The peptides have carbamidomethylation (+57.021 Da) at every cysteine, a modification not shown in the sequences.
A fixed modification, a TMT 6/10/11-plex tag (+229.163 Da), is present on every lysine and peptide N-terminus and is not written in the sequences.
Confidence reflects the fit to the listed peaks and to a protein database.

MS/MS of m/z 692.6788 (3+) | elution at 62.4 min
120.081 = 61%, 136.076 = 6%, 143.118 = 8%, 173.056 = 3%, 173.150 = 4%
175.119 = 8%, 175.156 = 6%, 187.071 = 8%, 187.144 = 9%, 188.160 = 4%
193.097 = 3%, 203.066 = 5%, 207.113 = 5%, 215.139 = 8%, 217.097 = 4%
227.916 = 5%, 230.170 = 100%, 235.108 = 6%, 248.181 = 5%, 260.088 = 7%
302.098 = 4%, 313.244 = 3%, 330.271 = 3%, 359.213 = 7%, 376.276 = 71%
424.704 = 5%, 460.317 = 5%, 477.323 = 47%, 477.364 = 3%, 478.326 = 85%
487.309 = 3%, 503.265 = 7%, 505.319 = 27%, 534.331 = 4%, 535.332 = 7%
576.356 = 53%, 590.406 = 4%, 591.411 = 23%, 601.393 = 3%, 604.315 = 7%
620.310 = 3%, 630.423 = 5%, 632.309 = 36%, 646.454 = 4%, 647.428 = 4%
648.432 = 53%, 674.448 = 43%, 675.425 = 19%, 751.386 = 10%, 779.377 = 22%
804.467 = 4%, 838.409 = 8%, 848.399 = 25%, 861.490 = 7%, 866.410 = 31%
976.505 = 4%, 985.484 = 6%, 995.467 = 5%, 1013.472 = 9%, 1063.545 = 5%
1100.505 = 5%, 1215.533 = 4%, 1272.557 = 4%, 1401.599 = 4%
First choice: EGSEFSFSDGEVAEK
Conf.: very strong, 99%
Lower-ranked matches: none
Modifications: only the fixed ones
Chemical formula: C85[13C]8H140N18[15N]2O33
Calculated monoisotopic mass: 2075.0101 Da
Intensity explained: 61%
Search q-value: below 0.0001
Organism: Homo sapiens
Precursor neutral mass: 2075.015 Da
Fragment matches: y1 376.276 | y2 505.319 | y3 576.356 | y4 675.425 | y5 804.467 | y6 861.490 | y8 1063.545 | b1 359.213 | b3 503.265 | b4 632.309 | b5 779.377 | b6 866.410 | b7 1013.472 | b8 1100.505 | b9 1215.533 | b10 1272.557 | b11 1401.599 | y2-H2O 487.309 | b6-H2O 848.399 | b7-H2O 995.467 | a4 604.315 | a5 751.386 | a6 838.409 | a7 985.484 | int(DG) 173.056 | int(GE) 187.071 | int(SD) 203.066 | int(FS-CO) 207.113 | int(FS-H2O) 217.097 | int(FS) 235.108 | int(SDG) 260.088 | int(DGE) 302.098 | immonium F 120.081 | whole tag 230.170

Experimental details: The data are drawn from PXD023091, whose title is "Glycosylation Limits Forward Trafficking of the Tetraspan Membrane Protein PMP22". The sample analysed here came from Homo sapiens. Experimental condition: strain: HEK293; material: cell lysate; treatment: anti-myc co-immunoprecipitation (PMP22 bait); extract: anti-myc immunoprecipitate; method: TMT 6-plex, MudPIT LC-MS/MS. The protease here was trypsin. For these spectra the fragmentation method was HCD.